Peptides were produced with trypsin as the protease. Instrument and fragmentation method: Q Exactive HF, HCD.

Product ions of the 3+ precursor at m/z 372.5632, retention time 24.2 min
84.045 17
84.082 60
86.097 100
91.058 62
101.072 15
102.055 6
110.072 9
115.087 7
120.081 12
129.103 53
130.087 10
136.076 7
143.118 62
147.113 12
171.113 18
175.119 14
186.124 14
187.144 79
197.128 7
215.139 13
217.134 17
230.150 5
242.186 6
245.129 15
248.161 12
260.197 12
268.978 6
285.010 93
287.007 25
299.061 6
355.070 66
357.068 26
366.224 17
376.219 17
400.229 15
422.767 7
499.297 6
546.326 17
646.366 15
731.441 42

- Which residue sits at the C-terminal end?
  K, lysine.

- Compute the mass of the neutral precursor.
  Subtract 1.00728 from the m/z and multiply the result by 3: 1114.668 Da.

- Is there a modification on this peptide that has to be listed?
  Modifications to report: none.

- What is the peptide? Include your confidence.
  AVTIGKGIGATK
How sure: near certain
Also possible: none found

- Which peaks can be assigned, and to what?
  y1 147.113; y2 248.161; y4 376.219; y6 546.326; y8 731.441; y8 2+ 366.224; y9 2+ 422.767; b2 171.113; y1-H2O 129.103; y1-NH3 130.087; y2-H2O 230.150; a2 143.118; imm K-NH3 84.082; imm L/I 86.097

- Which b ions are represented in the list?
  b2.

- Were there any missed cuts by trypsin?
  1, C-terminal to K6.

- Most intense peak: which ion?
  The peak at m/z 86.097 is assigned to imm L/I, which represents the immonium ion of leucine or isoleucine.